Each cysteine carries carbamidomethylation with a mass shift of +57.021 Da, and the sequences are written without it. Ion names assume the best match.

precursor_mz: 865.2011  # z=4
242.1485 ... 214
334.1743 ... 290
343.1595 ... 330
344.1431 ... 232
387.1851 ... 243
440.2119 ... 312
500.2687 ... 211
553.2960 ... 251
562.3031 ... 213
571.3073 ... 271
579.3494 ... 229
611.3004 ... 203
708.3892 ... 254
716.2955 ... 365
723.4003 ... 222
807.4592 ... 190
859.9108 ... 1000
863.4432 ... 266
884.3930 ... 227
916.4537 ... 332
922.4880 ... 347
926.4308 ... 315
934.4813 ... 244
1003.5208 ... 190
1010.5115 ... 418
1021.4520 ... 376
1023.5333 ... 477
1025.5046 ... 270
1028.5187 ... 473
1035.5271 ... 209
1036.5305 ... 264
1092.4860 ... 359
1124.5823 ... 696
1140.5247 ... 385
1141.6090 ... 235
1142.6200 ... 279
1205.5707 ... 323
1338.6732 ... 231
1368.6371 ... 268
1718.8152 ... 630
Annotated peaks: 334.1743 int(VAY) | 343.1595 int(DVQ) | 387.1851 b4 | 440.2119 int(PDVQ) | 500.2687 b5 | 553.2960 b6-H2O | 571.3073 b6 | 611.3004 y5 | 859.9108 y16 2+ | 884.3930 y8 | 916.4537 y17 2+ | 1010.5115 b10 | 1021.4520 y9 | 1092.4860 y10 | 1205.5707 y11 | 1718.8152 y16
Interpretation: VSAEIAPDVQIVAYAVLPSETVIAHSADFSTEK (90%)
Modified residues: none; Chemical formula: C155H245N37O52; Share of listed intensity explained: 45%; Measured neutral mass: 3456.775 Da; Order not fixed by the main ion series: V1-E4, P7-Q10, I11-V16, P18-V22, S26-D28, F29-K33

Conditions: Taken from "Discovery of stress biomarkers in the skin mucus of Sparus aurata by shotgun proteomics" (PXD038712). The biological material was derived from Sparus aurata. Sample details: material: skin mucus; treatment: hypoxia. Digested with trypsin. Which instrument? Q Exactive.